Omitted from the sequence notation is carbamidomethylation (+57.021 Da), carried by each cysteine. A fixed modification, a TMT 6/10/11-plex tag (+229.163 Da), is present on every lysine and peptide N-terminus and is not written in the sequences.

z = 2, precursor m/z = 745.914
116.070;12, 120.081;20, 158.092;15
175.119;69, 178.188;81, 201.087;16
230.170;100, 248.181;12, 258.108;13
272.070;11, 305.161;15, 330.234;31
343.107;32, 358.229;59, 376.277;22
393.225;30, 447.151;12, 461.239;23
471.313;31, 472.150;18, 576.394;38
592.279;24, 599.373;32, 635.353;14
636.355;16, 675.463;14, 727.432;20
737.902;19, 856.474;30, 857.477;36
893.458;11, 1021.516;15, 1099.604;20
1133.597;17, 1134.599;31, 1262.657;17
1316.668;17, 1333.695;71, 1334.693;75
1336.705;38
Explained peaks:
y1+ 175.119
y3+ 393.225
y5+ 635.353
y9+ 1133.597
b1+ 358.229
b2+ 471.313
b3+ 599.373
b4+ 727.432
b5+ 856.474
y1-NH3+ 158.092
y2-NH3+ 305.161
a1+ 330.234
int(LEAF) 461.239
Imm-F 120.081
tag ion 230.170
Peptide: QLQQELEAFR
Reliability: 99%
PTMs: only the fixed ones | Formula: C63[13C]4H108N17[15N]O20 | Calculated mass: 1489.8092 Da | Bond coverage: 7 of 9

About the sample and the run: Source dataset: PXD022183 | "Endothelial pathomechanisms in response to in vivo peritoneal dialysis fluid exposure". Source organism: Homo sapiens. Peptides were generated by digestion with trypsin. Note that the data were acquired on Q Exactive with HCD fragmentation.